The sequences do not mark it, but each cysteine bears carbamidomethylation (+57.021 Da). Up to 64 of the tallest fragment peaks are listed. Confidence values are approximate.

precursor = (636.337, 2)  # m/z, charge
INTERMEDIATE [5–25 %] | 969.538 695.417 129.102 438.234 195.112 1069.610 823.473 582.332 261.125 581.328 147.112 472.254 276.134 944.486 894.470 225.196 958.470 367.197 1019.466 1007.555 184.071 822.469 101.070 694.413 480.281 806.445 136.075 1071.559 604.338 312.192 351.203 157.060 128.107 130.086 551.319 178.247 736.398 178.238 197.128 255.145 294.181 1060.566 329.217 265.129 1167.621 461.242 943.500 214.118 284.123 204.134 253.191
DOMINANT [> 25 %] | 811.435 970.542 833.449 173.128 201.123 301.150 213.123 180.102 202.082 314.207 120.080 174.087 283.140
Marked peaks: Imm-F at 120.08 | y1-H2O at 129.10 | y1-NH3 at 130.09 | Imm-Y at 136.08 | y1 at 147.11 | a2 at 173.13 | b2 at 201.12 | y2 at 204.13 | b3 at 314.21 | y3 at 351.20 | y4 at 438.23 | b4 at 461.24 | y5 at 551.32 | precursor-CH4SO^2 at 604.34 | y7 at 811.44 | y8-CH4SO at 894.47 | y8 at 958.47 | y9-CH4SO at 1007.56 | y9 at 1071.56
Proposed sequence: TVLM(ox)PYISFGK
Estimated confidence: 0.99
Modified residues: oxidation on M4; Elemental formula: C60H94N12O16S; Theoretical neutral mass: 1270.6631 Da; Matched intensity: 35%; Cleavages seen: 8 of 10; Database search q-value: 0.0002
Likely co-fragmented peptide: NSVFQITLGYK (2+), giving b2 at 202.08 | b3 at 301.15 | y3 at 367.20 | y4 at 480.28 | y5 at 581.33 | y6 at 694.41 | y7 at 822.47 | y8 at 969.54

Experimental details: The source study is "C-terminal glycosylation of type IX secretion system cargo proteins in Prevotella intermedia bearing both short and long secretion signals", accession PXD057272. The sample under study is from Prevotella intermedia ATCC 25611 = DSM 20706. Experimental condition: strain: ATCC 25611; medium: brain-heart infusion and tryptic soy broth with hemin, vitamin K and cysteine; time: 24 h growth. enzyme=trypsin. The measurements used Orbitrap Fusion Lumos as the mass spectrometer and HCD for fragmentation.